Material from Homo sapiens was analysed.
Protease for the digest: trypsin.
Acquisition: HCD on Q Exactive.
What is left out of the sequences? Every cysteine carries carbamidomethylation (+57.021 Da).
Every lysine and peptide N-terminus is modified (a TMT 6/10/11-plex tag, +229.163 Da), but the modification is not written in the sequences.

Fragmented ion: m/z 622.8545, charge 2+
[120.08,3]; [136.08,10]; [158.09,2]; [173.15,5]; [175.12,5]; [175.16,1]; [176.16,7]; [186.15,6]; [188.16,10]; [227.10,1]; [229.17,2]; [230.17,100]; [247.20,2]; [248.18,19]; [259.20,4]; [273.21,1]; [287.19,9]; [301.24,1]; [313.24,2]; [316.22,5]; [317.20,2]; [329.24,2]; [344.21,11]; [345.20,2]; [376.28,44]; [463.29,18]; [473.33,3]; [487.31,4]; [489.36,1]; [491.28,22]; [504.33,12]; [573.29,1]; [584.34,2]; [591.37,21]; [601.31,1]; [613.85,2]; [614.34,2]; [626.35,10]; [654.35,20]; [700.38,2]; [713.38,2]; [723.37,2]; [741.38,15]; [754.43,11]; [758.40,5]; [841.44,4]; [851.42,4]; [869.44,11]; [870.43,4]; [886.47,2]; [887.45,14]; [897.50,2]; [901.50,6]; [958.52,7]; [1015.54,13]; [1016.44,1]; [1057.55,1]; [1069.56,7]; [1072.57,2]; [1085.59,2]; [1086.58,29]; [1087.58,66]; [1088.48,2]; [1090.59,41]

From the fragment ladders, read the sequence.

Precursor m/z 622.8545 at 2+ works out to 1243.694 Da neutral mass.

y ladder (C-terminus first), start = water + proton (19.018):
y1 376.28: +357.26 = K(+229.16)
y2 504.33: +128.05 = Q
y3 591.37: +87.04 = S
y4 754.43: +163.06 = Y
y5 901.50: +147.07 = F
y6 958.52: +57.02 = G
Step from the final y ion to the whole peptide (MH+): 286.18 = G with the terminal +229.16

b ladder, starting at 1.007 for a proton, read from the N-terminus:
b1 287.19: +286.18 = G with the terminal +229.16
b2 344.21: +57.02 = G
b3 491.28: +147.07 = F
b4 654.35: +163.07 = Y
b5 741.38: +87.03 = S
b6 869.44: +128.06 = Q
How far from the last b ion to MH+ minus water? 357.25 = K(+229.16)

The match is GGFYSQK (calculated mass 1243.697 Da).

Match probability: 0.99
Assignments:
immonium F 120.08
immonium Y 136.08
cleaved tag 230.17
a1 259.20
b1 287.19
a2 316.22
b2 344.21
y1 376.28
a3 463.29
y2-NH3 487.31
b3 491.28
y2 504.33
y3 591.37
precursor-H2O^2 613.85
precursor-NH3^2 614.34
a4 626.35
b4 654.35
a5 713.38
b5-H2O 723.37
b5 741.38
y4 754.43
a6 841.44
b6-H2O 851.42
b6 869.44
y5 901.50
y6 958.52